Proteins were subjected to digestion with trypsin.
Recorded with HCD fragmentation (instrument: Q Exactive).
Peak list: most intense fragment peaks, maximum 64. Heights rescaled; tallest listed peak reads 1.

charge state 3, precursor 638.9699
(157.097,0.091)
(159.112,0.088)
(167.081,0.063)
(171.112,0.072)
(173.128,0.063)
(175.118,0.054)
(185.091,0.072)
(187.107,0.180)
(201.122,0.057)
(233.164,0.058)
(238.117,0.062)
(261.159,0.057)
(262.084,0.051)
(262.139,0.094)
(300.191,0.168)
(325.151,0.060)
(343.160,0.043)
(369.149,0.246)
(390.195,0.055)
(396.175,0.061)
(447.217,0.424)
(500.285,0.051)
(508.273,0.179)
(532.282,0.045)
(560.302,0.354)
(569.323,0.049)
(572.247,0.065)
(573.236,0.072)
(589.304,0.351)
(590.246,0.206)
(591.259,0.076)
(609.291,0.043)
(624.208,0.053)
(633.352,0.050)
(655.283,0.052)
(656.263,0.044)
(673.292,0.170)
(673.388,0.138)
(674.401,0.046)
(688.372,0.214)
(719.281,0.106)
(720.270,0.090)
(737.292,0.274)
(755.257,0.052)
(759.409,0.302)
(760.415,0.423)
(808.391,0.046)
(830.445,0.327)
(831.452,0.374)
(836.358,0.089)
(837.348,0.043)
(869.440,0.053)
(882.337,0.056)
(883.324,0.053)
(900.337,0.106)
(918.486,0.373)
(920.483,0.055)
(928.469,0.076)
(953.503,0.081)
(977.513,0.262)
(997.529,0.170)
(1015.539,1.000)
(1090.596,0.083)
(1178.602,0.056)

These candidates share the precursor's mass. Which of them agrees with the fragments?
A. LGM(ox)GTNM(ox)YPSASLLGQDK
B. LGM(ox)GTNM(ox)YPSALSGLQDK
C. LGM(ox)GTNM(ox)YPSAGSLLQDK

The peptide is LGM(ox)GTNM(ox)YPSASLLGQDK (A).

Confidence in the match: secure
Fragment assignments:
157.097,internal PS-CO
167.081,internal PS-H2O
171.112,b2
173.128,internal SL-CO
185.091,internal PS
201.122,internal SL
262.084,internal NM(ox)
262.139,y2
343.160,internal PSAS
390.195,y3
447.217,y4
508.273,y10++
560.302,y5
569.323,internal PSASLL
572.247,b6-H2O
573.236,b6-NH3
673.292,b7-CH4SO
673.388,y6
719.281,b7-H2O
720.270,b7-NH3
737.292,b7
760.415,y7
831.452,y8
836.358,b8-CH4SO
882.337,b8-H2O
883.324,b8-NH3
918.486,y9
997.529,y10-H2O
1015.539,y10
1178.602,y11